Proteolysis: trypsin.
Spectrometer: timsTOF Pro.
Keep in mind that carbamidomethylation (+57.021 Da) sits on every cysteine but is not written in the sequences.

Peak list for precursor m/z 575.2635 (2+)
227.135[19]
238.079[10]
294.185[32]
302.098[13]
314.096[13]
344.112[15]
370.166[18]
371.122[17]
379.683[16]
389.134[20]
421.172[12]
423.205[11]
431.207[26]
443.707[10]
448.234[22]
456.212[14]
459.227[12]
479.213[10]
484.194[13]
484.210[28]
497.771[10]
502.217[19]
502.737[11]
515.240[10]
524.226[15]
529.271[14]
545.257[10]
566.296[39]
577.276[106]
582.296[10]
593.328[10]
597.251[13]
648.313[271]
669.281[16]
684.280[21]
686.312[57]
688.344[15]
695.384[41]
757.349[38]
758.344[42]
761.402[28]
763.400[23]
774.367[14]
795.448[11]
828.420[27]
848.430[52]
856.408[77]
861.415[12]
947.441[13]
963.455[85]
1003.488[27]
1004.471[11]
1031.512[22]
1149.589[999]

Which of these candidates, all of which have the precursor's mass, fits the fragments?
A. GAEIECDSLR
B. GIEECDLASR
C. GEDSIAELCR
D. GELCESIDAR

C.

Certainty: 0.99
Peak labels: 302.098 is b3, 371.122 is b4-H2O, 389.134 is b4, 431.207 is y3-NH3, 448.234 is y3, 484.210 is b5-H2O, 502.217 is b5, 577.276 is y4, 648.313 is y5, 684.280 is b7-H2O, 761.402 is y6, 848.430 is y7, 963.455 is y8
Probably co-isolated: RDEGVEAVFK (2+, m/z 575.30): 593.328 is y5, 686.312 is b6, 757.349 is b7, 1003.488 is b9